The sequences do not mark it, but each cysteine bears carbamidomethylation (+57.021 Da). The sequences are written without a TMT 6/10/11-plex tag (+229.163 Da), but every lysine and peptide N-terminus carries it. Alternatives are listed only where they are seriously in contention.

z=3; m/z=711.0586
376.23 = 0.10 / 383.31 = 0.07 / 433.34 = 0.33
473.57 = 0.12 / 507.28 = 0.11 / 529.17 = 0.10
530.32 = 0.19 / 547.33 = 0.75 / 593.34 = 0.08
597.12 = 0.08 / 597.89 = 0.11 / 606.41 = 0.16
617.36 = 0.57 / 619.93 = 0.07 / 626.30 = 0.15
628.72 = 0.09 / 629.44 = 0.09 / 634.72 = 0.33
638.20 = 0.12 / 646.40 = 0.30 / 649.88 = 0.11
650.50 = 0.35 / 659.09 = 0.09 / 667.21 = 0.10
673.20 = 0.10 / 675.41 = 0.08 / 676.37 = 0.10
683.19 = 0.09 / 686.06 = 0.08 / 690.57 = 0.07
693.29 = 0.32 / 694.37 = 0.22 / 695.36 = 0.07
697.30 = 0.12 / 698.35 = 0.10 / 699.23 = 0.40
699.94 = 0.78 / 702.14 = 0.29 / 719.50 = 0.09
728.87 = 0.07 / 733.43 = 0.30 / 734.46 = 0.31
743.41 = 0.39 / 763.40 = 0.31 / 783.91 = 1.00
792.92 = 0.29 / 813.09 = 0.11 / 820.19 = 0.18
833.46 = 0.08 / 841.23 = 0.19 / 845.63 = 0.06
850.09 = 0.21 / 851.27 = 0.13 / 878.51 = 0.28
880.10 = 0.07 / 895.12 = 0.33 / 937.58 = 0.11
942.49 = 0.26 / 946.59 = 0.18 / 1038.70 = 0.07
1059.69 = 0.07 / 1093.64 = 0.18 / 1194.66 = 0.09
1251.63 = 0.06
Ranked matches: {"GGDINFLFTGFSVNGK": "99%"}
Mods: only the fixed ones
Chemical formula: C93[13C]8H153N21[15N]2O27
Error: +1.1 ppm
Explained intensity: 56%
Backbone bonds with an ion: 10 of 15
From protein: BOS complex subunit NOMO1 (Nomo1, Q6GQT9)
Protein positions: 111-126
Species: Mus musculus
Neutral mass: 2130.154 Da
Order not shown by the fragments: G1-F6
Peak identities: y1 at 376.23, y2 at 433.34, y3-NH3 at 530.32, y3 at 547.33, y9^2 at 593.34, b9^2 at 597.89, b10-H2O^2 at 617.36, b10^2 at 626.30, y4-NH3 at 629.44, y4 at 646.40, y10^2 at 649.88, b11^2 at 699.94, y5 at 733.43, b12-H2O^2 at 734.46, b12^2 at 743.41, b13-H2O^2 at 783.91, b13^2 at 792.92, b6 at 833.46, b14^2 at 850.09, b15^2 at 878.51, y7 at 937.58, b7 at 946.59, y8 at 1038.70, b8 at 1093.64, b9 at 1194.66, b10 at 1251.63

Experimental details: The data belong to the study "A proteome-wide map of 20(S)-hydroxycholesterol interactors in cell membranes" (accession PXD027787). The biological material was derived from Mus musculus. Digested with trypsin. Dissociation method: CID. The fragment scans are low resolution (about ±0.5 m/z).